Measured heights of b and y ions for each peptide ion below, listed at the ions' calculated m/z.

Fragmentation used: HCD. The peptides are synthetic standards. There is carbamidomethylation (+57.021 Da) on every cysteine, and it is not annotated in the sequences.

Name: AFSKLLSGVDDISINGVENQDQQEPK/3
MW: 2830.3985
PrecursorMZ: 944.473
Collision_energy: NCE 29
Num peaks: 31
147.113 166 y1
219.113 98 b2
244.166 999 y2
315.166 63 y5++
373.208 143 y3
434.240 90 b4
493.731 67 y8++
501.267 119 y4
547.324 202 b5
567.295 128 b11++
623.838 55 b12++
629.325 154 y5
636.297 63 y11++
660.408 369 b6
667.354 85 b13++
693.318 96 y12++
744.352 361 y6
747.440 159 b7
804.461 110 b8
809.428 144 b16++
872.411 210 y7
903.530 164 b9
923.483 184 b18++
986.454 463 y8
1115.496 752 y9
1133.584 385 b11
1214.565 93 y10
1246.668 232 b12
1271.586 408 y11
1333.700 277 b13
1385.629 360 y12

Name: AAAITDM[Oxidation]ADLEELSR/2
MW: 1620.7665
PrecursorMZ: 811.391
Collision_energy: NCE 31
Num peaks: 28
143.081 318 b2
175.119 60 y1
214.119 999 b3
262.151 124 y2
327.203 101 b4
375.235 119 y3
428.250 57 b5
504.278 172 y4
540.255 35 y9++
543.277 16 b6
597.769 17 y10++
633.320 166 y5
648.293 44 y11++
690.313 15 b7
704.835 29 y12++
740.353 5 y13++
746.404 274 y6
761.350 8 b8
861.431 266 y7
876.377 13 b9
932.468 295 y8
989.461 9 b10
1079.504 137 y9
1118.503 3 b11
1194.531 220 y10
1295.578 469 y11
1408.662 38 y12
1479.700 9 y13

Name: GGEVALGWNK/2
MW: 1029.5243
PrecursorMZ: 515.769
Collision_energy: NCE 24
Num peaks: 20
115.050 169 b2
147.113 45 y1
244.093 539 b3
261.156 143 y2
309.174 8 y5++
343.161 236 b4
344.692 11 y6++
394.227 37 y7++
414.198 263 b5
447.235 84 y3
458.748 24 y8++
504.257 713 y4
527.282 167 b6
584.304 33 b7
617.341 562 y5
688.378 999 y6
770.383 26 b8
787.446 338 y7
884.426 12 b9
916.489 20 y8

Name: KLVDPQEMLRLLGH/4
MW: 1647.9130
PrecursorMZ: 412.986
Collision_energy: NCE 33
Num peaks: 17
156.077 999 y1
213.098 177 y2
242.186 40 b2
298.187 12 y5++
326.182 26 y3
341.255 116 b3
354.729 46 y6++
398.553 46 y10+++
420.250 93 y7++
456.282 300 b4
484.771 129 y8++
548.800 23 y9++
595.367 28 y5
597.327 11 y10++
681.393 12 b6
708.452 35 y6
839.492 35 y7

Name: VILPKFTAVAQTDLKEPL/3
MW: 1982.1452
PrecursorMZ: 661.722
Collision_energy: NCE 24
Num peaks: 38
132.102 66 y1
213.160 753 b2
229.155 999 y2
326.244 304 b3
358.197 63 y3
408.229 69 y7++
435.776 76 b8++
472.258 126 y8++
485.310 133 b9++
486.292 103 y4
507.777 85 y9++
520.829 123 b10++
557.311 16 y10++
584.858 83 b11++
599.376 183 y5
635.382 113 b12++
643.354 29 y12++
692.895 50 b13++
698.460 19 b6
714.403 296 y6
749.437 24 b14++
780.935 10 y14++
799.508 21 b7
813.485 31 b15++
815.451 465 y7
829.462 296 y15++
870.545 327 b8
878.006 885 b16++
886.004 226 y16++
943.509 140 y8
969.613 293 b9
1014.547 119 y9
1040.650 163 b10
1113.615 11 y10
1168.709 39 b11
1285.700 11 y12
1384.783 12 b13
1497.868 16 b14

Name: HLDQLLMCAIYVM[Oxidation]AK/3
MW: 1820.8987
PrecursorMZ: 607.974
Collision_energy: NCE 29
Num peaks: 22
147.113 101 y1
251.150 96 b2
304.164 86 b5++
360.706 195 b6++
365.185 116 y3
370.704 22 y6++
426.226 87 b7++
464.254 235 y4
486.238 76 y8++
494.236 193 b4
607.320 999 b5
627.317 587 y5
720.404 756 b6
740.401 334 y6
786.385 48 y13++
811.438 458 y7
851.444 286 b7
971.469 298 y8
1011.475 88 b8
1082.512 228 b9
1102.509 158 y9
1195.596 39 b10

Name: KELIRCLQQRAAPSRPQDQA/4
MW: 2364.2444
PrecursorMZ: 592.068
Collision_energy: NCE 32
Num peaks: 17
218.114 26 y2
258.145 19 b2
371.229 12 b3
449.723 16 y8++
489.945 17 b12+++
603.341 29 b15+++
635.692 14 b16+++
665.682 70 y17+++
678.378 39 b17+++
703.376 473 y18+++
716.720 264 b18+++
726.869 21 y13++
746.390 999 y19+++
759.406 144 b19+++
863.426 23 y15++
898.438 39 y8
1040.512 13 y10

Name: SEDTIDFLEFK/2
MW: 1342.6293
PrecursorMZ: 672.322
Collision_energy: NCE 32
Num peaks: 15
147.113 117 y1
217.082 999 b2
294.181 418 y2
332.109 300 b3
423.224 213 y3
433.157 244 b4
536.308 191 y4
546.241 24 b5
661.268 14 b6
683.376 257 y5
798.403 726 y6
911.487 344 y7
1012.535 273 y8
1127.562 627 y9
1256.604 11 y10